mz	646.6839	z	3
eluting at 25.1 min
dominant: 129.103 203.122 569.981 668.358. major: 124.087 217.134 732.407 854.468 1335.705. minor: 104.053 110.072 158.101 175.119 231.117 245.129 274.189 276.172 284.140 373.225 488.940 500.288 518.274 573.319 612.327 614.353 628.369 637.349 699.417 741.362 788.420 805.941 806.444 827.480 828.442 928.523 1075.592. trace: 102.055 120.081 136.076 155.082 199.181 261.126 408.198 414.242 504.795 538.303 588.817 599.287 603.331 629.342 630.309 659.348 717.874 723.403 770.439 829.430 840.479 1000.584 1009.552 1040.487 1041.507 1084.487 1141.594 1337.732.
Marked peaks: 102.055: immonium E; 104.053: immonium M; 120.081: immonium F; 136.076: immonium Y; 175.119: y1; 203.122: a2; 217.134: int. PF-CO; 231.117: b2; 245.129: int. PF; 261.126: int. PY; 274.189: y2; 276.172: int. FK; 373.225: int. PFK; 414.242: y8++; 500.288: y4; 538.303: y10++; 569.981: y15+++; 603.331: b5; 659.348: y12-H2O++; 668.358: y12++; 699.417: y6; 723.403: y13-H2O++; 732.407: y13++; 805.941: y14++; 806.444: y14++ isotope; 827.480: y8; 854.468: y15++; 928.523: y9; 1075.592: y10; 1335.705: y12
Putative peptide: MVPFKPYFTGAAKPEVR (confidence 99%)
PTMs: none | Molecular formula: C92H140N22O22S | Calculated monoisotopic mass: 1937.0233 Da | Precursor error: +3.4 ppm | Bond coverage: 11 of 16 | From protein: Alanine--tRNA ligase (alaS, A0A1M6ID53) | Specificity: one end was not made by the enzyme

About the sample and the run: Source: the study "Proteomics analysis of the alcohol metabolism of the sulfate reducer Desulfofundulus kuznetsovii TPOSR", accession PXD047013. Source organism: Desulfofundulus sp. TPOSR. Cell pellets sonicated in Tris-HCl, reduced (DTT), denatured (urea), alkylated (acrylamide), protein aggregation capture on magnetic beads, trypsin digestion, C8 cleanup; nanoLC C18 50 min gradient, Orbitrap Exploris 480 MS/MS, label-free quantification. Recorded for this sample: strain: TPOSR (DSM 110707); genome: GCF_011393055.1; material: cells; treatment: lactate (20 mM) as electron donor; time: mid-exponential phase. Digestion of the proteins employed trypsin. Recorded with HCD fragmentation (instrument: Orbitrap Exploris 480).